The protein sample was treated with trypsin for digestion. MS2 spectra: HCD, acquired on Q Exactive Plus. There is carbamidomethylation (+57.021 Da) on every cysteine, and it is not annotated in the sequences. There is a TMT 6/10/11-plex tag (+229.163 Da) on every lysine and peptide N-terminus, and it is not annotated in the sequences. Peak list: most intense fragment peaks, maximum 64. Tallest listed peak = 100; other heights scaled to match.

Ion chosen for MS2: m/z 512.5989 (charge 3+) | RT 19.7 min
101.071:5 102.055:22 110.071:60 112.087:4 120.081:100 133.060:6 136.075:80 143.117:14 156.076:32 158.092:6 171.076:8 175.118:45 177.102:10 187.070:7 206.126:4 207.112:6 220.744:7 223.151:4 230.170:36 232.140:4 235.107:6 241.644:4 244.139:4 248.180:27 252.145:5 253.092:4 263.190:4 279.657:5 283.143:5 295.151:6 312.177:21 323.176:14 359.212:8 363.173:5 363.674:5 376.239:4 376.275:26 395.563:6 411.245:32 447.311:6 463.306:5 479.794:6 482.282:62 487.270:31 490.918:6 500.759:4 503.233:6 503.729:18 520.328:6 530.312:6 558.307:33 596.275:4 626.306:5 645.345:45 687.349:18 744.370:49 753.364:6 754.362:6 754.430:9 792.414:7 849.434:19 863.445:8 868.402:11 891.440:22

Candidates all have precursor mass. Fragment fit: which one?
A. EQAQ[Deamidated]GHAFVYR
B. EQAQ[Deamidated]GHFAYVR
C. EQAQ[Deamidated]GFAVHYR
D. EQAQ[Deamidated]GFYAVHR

Chosen: D (EQAQ[Deamidated]GFYAVHR).

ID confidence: 99%
Labelled peaks: 120.081 is imm F; 136.075 is imm Y; 482.282 is y4+; 110.071 is imm H; 744.370 is b5+; 645.345 is y5+; 175.118 is y1+; 230.170 is intact tag; 558.307 is b3+; 411.245 is y3+; 487.270 is b2+; 102.055 is imm E; 891.440 is b6+; 312.177 is y2+; 849.434 is y7+; 687.349 is b4+; 323.176 is y5++; 359.212 is b1+; 863.445 is a6+; 792.414 is y6+; 187.070 is internal-Q[Deamidated]G; 295.151 is y2-NH3+; 207.112 is internal-YA-CO; 530.312 is a3+; 235.107 is internal-YA; 158.092 is y1-NH3+; 101.071 is imm Q; 241.644 is y4++; 112.087 is imm R-NH3; 206.126 is y3++